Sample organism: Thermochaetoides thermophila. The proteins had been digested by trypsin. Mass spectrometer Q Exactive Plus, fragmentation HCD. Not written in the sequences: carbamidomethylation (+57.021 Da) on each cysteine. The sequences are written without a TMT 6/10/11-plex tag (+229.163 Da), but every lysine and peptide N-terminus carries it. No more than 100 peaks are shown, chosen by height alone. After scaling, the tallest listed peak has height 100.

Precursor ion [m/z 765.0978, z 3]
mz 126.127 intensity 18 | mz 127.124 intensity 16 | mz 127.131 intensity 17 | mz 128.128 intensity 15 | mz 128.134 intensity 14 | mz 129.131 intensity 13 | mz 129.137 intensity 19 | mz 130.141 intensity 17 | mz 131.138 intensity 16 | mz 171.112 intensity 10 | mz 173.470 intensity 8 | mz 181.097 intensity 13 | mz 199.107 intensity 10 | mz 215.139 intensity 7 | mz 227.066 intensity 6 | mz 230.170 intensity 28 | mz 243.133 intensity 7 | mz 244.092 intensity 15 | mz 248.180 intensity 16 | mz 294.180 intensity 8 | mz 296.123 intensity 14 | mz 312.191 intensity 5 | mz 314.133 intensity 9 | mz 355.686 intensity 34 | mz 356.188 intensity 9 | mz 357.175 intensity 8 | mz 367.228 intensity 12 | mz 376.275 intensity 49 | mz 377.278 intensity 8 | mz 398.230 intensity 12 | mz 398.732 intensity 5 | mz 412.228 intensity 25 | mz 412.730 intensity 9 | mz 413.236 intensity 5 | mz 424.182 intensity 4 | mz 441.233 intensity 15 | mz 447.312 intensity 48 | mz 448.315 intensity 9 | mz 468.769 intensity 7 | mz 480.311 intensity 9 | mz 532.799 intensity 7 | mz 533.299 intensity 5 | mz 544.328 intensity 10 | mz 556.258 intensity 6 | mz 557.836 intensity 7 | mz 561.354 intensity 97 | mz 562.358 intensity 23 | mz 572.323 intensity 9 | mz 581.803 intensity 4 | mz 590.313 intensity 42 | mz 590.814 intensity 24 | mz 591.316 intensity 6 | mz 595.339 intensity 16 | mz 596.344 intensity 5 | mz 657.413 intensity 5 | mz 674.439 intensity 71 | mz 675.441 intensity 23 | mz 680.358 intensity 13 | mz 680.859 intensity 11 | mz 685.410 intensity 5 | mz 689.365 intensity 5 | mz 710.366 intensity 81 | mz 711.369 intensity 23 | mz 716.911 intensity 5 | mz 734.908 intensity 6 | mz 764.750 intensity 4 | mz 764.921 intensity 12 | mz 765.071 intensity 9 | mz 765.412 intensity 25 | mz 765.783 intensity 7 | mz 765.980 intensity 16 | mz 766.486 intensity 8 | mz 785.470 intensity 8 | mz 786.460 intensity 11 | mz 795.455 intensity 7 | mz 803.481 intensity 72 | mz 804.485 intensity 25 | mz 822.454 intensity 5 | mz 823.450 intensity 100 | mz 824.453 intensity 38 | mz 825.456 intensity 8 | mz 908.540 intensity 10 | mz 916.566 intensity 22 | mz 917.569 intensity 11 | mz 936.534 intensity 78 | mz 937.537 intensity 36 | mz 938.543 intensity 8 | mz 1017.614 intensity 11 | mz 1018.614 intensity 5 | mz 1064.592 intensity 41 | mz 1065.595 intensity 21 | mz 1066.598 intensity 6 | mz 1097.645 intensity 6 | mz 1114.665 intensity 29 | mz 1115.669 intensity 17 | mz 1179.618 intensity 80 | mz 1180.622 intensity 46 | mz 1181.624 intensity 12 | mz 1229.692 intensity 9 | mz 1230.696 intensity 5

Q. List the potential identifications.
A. HLDDLIQDPTLELNAK (very high)

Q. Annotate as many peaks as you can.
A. tag reporter 126.127, tag reporter 127.124, tag reporter 127.131, tag reporter 128.128, tag reporter 128.134, tag reporter 129.131, tag reporter 129.137, tag reporter 130.141, tag reporter 131.138, PT-CO internal 171.112, PT-H2O internal 181.097, PT internal 199.107, TL internal 215.139, tag ion 230.170, LE internal 243.133, QD internal 244.092, PTL-H2O internal 294.180, DPT-H2O internal 296.123, PTL internal 312.191, DPT internal 314.133, b4²⁺ 355.686, b4²⁺ M+1 356.188, IQD internal 357.175, b1 367.228, y1 376.275, y1 M+1 377.278, b5²⁺ 412.228, b5²⁺ M+1 412.730, PTLE internal 441.233, y2 447.312, y2 M+1 448.315, b6²⁺ 468.769, b2 480.311, b7²⁺ 532.799, b7²⁺ M+1 533.299, y3-NH3 544.328, y8²⁺ 557.836, y3 561.354, y3 M+1 562.358, b8-NH3²⁺ 581.803, b8²⁺ 590.313, b8²⁺ M+1 590.814, b8²⁺ M+2 591.316, b3 595.339, b3 M+1 596.344, y4-NH3 657.413, y4 674.439, y4 M+1 675.441, b10-H2O²⁺ 680.358, b10-H2O²⁺ M+1 680.859, b10²⁺ 689.365, b4 710.366, b4 M+1 711.369, y5-H2O 785.470, y5-NH3 786.460, a5 795.455, y5 803.481, y5 M+1 804.485, b5 823.450, b5 M+1 824.453, b5 M+2 825.456, a6 908.540, y6 916.566, y6 M+1 917.569, b6 936.534, b6 M+1 937.537, b6 M+2 938.543, y7 1017.614, y7 M+1 1018.614, b7 1064.592, b7 M+1 1065.595, b7 M+2 1066.598, y8-NH3 1097.645, y8 1114.665, y8 M+1 1115.669, b8 1179.618, b8 M+1 1180.622, b8 M+2 1181.624, y9 1229.692, y9 M+1 1230.696

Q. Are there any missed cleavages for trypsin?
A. None.